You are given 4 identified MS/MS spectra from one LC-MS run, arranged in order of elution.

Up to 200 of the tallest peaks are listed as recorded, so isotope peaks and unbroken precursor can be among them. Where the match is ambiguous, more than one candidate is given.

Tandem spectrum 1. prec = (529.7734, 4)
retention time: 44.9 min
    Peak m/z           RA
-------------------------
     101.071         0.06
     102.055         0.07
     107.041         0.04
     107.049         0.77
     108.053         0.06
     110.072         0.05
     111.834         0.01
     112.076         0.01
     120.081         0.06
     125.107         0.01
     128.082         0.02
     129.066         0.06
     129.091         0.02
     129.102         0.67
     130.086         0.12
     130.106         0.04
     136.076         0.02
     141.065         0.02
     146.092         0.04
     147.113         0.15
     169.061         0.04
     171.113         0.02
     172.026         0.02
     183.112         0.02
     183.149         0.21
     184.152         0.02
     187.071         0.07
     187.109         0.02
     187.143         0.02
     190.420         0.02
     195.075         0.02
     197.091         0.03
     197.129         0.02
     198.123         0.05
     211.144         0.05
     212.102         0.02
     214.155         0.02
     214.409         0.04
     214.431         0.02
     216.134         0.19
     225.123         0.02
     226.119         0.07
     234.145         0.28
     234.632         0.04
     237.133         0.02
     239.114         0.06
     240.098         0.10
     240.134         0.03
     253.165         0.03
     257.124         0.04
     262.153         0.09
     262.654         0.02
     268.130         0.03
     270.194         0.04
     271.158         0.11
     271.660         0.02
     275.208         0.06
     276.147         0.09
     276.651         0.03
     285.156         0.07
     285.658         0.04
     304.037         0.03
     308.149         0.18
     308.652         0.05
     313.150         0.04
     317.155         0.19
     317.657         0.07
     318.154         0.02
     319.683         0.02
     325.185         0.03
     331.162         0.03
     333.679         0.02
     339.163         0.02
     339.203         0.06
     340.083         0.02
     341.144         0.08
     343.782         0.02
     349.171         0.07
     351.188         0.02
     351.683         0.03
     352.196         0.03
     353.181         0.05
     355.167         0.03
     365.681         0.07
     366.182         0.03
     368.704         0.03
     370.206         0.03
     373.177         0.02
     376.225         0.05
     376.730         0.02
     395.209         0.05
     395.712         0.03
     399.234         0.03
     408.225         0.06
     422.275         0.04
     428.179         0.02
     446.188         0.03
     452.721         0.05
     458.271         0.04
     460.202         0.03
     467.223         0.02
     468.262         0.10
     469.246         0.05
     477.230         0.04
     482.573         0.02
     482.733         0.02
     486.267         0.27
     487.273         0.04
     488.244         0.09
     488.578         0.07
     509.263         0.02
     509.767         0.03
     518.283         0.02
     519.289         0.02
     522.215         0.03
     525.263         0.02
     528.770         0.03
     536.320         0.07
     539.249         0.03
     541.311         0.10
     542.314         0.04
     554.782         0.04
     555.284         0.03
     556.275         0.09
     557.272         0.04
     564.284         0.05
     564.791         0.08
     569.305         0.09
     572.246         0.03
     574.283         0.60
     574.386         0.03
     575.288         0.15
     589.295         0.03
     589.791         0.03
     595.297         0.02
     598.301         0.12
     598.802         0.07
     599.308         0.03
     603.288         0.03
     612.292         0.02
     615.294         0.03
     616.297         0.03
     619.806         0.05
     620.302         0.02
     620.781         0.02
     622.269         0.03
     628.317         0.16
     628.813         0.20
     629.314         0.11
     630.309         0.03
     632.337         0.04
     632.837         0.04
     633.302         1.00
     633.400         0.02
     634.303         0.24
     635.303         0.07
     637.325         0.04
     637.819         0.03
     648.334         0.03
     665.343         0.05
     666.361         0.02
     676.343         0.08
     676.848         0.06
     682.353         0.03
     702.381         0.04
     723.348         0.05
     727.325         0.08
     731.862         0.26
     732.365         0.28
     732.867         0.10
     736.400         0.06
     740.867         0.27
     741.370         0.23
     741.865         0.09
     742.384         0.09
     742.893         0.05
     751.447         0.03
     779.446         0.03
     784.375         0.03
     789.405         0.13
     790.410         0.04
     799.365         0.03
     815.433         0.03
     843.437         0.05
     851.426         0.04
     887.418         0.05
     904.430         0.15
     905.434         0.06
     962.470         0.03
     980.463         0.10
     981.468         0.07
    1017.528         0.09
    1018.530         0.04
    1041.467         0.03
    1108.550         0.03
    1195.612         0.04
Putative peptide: IRESM[+15.9949]PLQQLDSKPQDSK (99%)
Peak assignments: b5 at 633.30; y1-H2O at 129.10; y5 at 574.28; y2 at 234.15; b4 at 486.27; b5 M+1 at 634.30; int. PL-CO at 183.15; y11-NH3 2+ at 628.81; y2-H2O at 216.13; b5 2+ at 317.16; b5-H2O 2+ at 308.15; b16 3+ at 628.32; y5 M+1 at 575.29; y1 at 147.11; y8 at 904.43; y7 at 789.41; y1-NH3 at 130.09; y11-NH3 2+ M+1 at 629.31; b4-H2O at 468.26; b5-CH4SO at 569.31; y5-H2O at 556.28; y13 2+ at 742.38; y9 at 1017.53; int. PQD at 341.14; b5 M+2 at 635.30; y3 at 349.17; b5 2+ M+1 at 317.66; int. PQ at 226.12; immonium E at 102.06; b6 2+ at 365.68; y8 M+1 at 905.43; int. PLQ at 339.20; immonium Q at 101.07; b7 at 843.44; int. PL at 211.14; b4-NH3 at 469.25; b5-H2O 2+ M+1 at 308.65; y7 2+ at 395.21; y8 2+ at 452.72; int. PQ-CO at 198.12; y10-H2O 2+ at 564.28; y8-NH3 at 887.42; y11 2+ at 637.33; b4-H2O 2+ at 234.63; a4 at 458.27; y7 M+1 at 790.41; b2 at 270.19; int. QQ at 257.12; y9 M+1 at 1018.53; b10-NH3 at 1195.61; b4 M+1 at 487.27; y4 at 477.23; y1-H2O M+1 at 130.11; y6 at 702.38; b6 2+ M+1 at 366.18; y4-NH3 at 460.20; y7 2+ M+1 at 395.71; b3 at 399.23; b5-H2O at 615.29; b2-NH3 at 253.17; y3-H2O at 331.16; int. LQQ at 370.21; b6-CH4SO at 666.36; precursor-H2O 4+ at 525.26; int. PQDS at 428.18; y9 2+ at 509.26; int. PL-CO M+1 at 184.15

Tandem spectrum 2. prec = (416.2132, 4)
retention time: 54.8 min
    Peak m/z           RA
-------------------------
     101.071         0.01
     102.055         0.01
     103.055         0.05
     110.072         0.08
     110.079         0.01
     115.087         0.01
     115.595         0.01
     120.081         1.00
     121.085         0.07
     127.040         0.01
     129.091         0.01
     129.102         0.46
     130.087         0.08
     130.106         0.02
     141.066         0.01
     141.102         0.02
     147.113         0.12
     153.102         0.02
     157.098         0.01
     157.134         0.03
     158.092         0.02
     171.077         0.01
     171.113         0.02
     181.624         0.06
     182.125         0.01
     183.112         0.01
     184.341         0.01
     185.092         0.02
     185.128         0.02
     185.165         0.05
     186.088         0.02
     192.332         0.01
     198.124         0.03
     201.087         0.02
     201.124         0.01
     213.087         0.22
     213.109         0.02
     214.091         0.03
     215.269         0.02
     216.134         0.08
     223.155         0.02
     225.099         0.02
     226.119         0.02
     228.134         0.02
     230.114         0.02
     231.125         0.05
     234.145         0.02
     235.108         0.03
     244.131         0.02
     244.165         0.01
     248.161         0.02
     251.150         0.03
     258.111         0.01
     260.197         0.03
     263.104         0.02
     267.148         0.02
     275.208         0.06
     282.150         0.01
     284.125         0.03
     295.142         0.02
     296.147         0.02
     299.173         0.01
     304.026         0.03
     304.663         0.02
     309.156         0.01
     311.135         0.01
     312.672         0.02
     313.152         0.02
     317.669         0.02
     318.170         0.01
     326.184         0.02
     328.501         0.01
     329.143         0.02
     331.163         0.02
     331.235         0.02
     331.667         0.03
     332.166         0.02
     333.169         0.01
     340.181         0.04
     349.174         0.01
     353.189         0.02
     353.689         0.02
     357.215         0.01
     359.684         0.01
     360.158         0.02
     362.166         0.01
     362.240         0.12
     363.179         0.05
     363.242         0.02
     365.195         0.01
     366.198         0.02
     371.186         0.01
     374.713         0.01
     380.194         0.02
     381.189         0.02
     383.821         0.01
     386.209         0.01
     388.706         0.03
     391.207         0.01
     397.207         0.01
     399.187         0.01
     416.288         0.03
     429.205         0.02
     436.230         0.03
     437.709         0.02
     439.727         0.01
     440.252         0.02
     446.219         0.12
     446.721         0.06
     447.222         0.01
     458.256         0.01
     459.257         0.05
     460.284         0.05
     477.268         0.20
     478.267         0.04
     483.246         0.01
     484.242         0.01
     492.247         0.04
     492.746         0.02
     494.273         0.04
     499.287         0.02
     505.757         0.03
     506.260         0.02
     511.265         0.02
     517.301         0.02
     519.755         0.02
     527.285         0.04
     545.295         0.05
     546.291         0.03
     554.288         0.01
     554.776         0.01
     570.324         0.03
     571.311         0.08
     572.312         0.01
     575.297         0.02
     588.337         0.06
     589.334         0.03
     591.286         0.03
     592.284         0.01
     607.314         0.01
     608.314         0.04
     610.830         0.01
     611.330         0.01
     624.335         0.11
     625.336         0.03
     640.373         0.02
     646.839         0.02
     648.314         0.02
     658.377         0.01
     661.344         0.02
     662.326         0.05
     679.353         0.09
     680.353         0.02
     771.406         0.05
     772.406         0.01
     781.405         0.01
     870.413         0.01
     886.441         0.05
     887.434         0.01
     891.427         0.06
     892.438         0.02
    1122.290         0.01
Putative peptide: DKHLNAPDFFDSKK (99%)
Peak assignments: immonium F at 120.08; y1-H2O at 129.10; int. PD at 213.09; y4 at 477.27; b8 2+ at 446.22; y1 at 147.11; y3 at 362.24; y5 at 624.34; b6 at 679.35; y1-NH3 at 130.09; immonium H at 110.07; a2 at 216.13; immonium F M+1 at 121.09; y3 2+ at 181.62; b8 2+ M+1 at 446.72; b8 at 891.43; y2 at 275.21; y7 at 886.44; y4-H2O at 459.26; b3-H2O at 363.18; y6 at 771.41; b6-NH3 at 662.33; b6 2+ at 340.18; b4 at 494.27; b5 at 608.31; y4 M+1 at 478.27; y8 2+ at 492.25; int. APD at 284.13; b7 2+ at 388.71; int. DF-CO at 235.11; int. HL at 251.15; b6-NH3 2+ at 331.67; b5-NH3 at 591.29; y5 M+1 at 625.34; int. HLNA at 436.23; int. PD M+1 at 214.09; int. PD-CO at 185.09; b6-NH3 2+ M+1 at 332.17; b6 M+1 at 680.35; b8 M+1 at 892.44; b8-NH3 2+ at 437.71; y5 2+ at 312.67; int. DSK-H2O at 313.15; int. LN at 228.13; y1-H2O M+1 at 130.11; b5 2+ at 304.66; b3 at 381.19; b9 2+ at 519.76; b2-H2O at 226.12; int. NA at 186.09; b7-NH3 2+ at 380.19; y3 M+1 at 363.24; b2 at 244.13; int. DF at 263.10; int. PDF at 360.16; y8 2+ M+1 at 492.75; int. DSK at 331.16; int. HL-CO at 223.16; a3 at 353.19; int. NA-CO at 158.09; y7 3+ at 296.15; b6-H2O at 661.34; int. HLN at 365.20; y6 2+ at 386.21; y6 M+1 at 772.41; y8 3+ at 328.50; y8-H2O 2+ at 483.25; b8 2+ M+2 at 447.22; b5-NH3 M+1 at 592.28; int. LNA at 299.17; y5-NH3 at 607.31; y3 2+ M+1 at 182.13

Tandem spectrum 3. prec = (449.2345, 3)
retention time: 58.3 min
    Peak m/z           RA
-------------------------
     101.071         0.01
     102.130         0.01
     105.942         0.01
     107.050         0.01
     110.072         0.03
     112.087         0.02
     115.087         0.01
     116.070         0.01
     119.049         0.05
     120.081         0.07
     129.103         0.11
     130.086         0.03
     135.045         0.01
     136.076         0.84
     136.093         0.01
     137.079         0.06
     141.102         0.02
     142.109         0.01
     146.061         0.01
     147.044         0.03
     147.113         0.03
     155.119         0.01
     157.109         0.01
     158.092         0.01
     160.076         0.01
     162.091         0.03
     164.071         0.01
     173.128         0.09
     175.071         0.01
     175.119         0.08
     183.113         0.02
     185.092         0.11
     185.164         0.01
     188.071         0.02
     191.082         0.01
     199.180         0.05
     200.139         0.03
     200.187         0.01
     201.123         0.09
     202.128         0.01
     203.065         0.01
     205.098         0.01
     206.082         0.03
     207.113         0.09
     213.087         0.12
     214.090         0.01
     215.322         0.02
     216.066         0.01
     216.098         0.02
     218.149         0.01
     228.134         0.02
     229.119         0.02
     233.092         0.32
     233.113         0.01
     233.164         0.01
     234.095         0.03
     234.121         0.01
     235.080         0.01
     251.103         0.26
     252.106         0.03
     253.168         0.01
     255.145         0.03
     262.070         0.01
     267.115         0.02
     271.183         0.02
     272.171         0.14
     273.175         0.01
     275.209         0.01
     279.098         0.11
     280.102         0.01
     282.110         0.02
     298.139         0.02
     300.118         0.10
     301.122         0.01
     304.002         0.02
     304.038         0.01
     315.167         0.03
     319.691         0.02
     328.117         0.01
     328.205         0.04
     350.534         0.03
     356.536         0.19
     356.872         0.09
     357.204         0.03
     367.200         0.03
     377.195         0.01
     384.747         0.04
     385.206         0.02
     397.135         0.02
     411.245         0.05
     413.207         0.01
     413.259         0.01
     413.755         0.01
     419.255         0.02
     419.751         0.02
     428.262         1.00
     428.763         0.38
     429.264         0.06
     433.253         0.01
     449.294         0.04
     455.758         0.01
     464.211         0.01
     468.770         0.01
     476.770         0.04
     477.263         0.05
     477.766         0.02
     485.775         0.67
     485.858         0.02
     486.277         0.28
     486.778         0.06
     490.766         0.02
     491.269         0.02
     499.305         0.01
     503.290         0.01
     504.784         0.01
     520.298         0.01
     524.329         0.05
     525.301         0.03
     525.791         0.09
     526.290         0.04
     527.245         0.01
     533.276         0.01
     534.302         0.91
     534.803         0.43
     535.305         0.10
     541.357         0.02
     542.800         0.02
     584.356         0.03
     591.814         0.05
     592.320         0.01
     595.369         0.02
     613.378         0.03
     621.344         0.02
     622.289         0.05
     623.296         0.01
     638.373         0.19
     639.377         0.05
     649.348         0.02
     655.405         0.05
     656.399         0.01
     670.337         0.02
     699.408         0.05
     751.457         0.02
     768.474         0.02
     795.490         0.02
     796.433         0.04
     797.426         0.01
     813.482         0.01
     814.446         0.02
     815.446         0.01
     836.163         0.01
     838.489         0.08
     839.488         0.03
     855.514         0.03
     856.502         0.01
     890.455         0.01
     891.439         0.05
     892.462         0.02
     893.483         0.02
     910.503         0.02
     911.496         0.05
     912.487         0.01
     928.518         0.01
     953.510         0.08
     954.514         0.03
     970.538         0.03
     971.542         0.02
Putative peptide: YDPDSINLRPR (99%)
Peak assignments: y7 2+ at 428.26; y9 2+ at 534.30; immonium Y at 136.08; y8 2+ at 485.78; y9 2+ M+1 at 534.80; y7 2+ M+1 at 428.76; y8 2+ M+1 at 486.28; a2 at 251.10; y9 3+ at 356.54; y5-NH3 at 638.37; y2 at 272.17; int. DP at 213.09; b2 at 279.10; int. DP-CO at 185.09; y9 2+ M+2 at 535.31; int. PDS at 300.12; int. SI at 201.12; int. SI-CO at 173.13; y9-NH3 2+ at 525.79; y9 3+ M+1 at 356.87; y1 at 175.12; y7-NH3 at 838.49; y8-NH3 at 953.51; y8 2+ M+2 at 486.78; immonium Y M+1 at 137.08; y7 2+ M+2 at 429.26; y5 at 655.41; y4-NH3 at 524.33; y5-NH3 M+1 at 639.38; y8-NH3 2+ at 477.26; y3-NH3 at 411.25; y10 2+ at 591.81; y6 2+ at 384.75; y5 2+ at 328.21; y8-H2O 2+ at 476.77; y9-NH3 2+ M+1 at 526.29; y8 at 970.54; y9-H2O 2+ at 525.30; y7 at 855.51; y8-NH3 M+1 at 954.51; y7-NH3 M+1 at 839.49; int. SIN at 315.17; y2-NH3 at 255.15; int. IN-CO at 200.14; a2 M+1 at 252.11; y9 3+ M+2 at 357.20; y7-NH3 2+ at 419.75; y6-NH3 at 751.46; y4 2+ at 271.18; immonium R-NH3 at 112.09; int. IN at 228.13; y8-NH3 2+ M+1 at 477.77; y7-H2O 2+ at 419.26; y4 at 541.36; y5-NH3 2+ at 319.69; int. SI-H2O at 183.11; int. PDS-H2O at 282.11; y8 M+1 at 971.54; y1-H2O at 157.11; b2 M+1 at 280.10; y2 M+1 at 273.18; y10 2+ M+1 at 592.32; y1-NH3 at 158.09; int. PDSI at 413.21; int. PDS M+1 at 301.12; int. PDSIN at 527.25; int. DP M+1 at 214.09; int. DS at 203.07; int. DS-CO at 175.07; int. SI M+1 at 202.13

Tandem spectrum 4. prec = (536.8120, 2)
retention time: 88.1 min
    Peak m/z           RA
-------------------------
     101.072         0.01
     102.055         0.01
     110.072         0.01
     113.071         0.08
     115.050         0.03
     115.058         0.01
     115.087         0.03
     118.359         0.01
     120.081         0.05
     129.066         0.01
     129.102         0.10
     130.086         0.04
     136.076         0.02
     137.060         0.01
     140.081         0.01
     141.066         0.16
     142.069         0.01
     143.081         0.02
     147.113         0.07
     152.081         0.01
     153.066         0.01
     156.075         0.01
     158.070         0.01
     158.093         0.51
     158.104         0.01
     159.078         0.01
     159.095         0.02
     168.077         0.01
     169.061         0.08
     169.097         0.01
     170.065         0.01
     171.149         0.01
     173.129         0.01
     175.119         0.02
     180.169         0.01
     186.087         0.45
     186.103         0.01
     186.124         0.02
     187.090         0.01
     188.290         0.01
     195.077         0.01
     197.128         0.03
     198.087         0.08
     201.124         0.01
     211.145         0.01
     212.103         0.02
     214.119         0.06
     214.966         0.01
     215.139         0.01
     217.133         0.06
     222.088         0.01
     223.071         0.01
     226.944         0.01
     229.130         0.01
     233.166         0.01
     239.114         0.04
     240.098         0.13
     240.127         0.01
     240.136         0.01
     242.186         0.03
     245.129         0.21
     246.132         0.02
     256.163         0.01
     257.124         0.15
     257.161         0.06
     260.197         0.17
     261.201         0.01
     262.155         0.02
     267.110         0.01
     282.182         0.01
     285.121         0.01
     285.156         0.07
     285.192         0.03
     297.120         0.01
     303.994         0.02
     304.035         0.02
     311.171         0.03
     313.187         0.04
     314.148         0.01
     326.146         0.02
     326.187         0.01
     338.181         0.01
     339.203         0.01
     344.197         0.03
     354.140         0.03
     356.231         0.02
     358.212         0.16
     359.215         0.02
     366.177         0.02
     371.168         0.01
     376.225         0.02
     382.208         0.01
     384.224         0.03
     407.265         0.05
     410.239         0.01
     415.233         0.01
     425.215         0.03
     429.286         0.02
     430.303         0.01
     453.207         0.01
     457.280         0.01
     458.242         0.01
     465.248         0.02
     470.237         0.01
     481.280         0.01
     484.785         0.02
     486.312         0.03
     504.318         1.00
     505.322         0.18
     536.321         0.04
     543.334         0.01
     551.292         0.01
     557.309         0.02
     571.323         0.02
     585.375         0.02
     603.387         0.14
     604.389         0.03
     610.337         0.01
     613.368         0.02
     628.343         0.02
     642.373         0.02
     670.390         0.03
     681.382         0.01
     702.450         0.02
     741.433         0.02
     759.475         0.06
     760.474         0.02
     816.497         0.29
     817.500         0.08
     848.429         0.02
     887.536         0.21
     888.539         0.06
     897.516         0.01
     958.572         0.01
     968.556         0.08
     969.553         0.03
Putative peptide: NAAGGVVPFLK (99%)
Peak assignments: y4 at 504.32; a2 at 158.09; b2 at 186.09; y8 at 816.50; y9 at 887.54; int. PF at 245.13; y4 M+1 at 505.32; y2 at 260.20; int. PFL at 358.21; b3 at 257.12; y5 at 603.39; b3-NH3 at 240.10; y1-H2O at 129.10; b2-NH3 at 169.06; y8 M+1 at 817.50; int. AGGV at 285.16; y1 at 147.11; int. GGV at 214.12; y7 at 759.48; int. PF-CO at 217.13; y9 M+1 at 888.54; y3 at 407.27; immonium F at 120.08; y1-NH3 at 130.09; int. GGVV at 313.19; b3-H2O at 239.11; b5-NH3 at 354.14; int. GG at 115.05; int. VPF at 344.20; y5 M+1 at 604.39; int. AA-CO at 115.09; y2-H2O at 242.19; int. VP at 197.13; y6 at 702.45; int. AA at 143.08; y7 M+1 at 760.47; int. PFL M+1 at 359.22; int. PF M+1 at 246.13; a2 M+1 at 159.10; int. VPFL at 457.28; b2 M+1 at 187.09; int. AG at 129.07; b6 at 470.24; b4 at 314.15; y10 at 958.57; b7-H2O at 551.29; b6-NH3 at 453.21; b4-NH3 at 297.12; y2 M+1 at 261.20; b5 at 371.17; a3 at 229.13; b2-H2O at 168.08; b2-NH3 M+1 at 170.07; int. AG-CO at 101.07

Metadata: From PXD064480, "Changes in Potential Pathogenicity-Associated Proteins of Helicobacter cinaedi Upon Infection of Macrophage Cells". Sample: Helicobacter cinaedi CCUG 18818 = ATCC BAA-847. Sample conditions: strain: ATCC BAA-847. For digestion, trypsin was used. Data were collected on Q Exactive HF.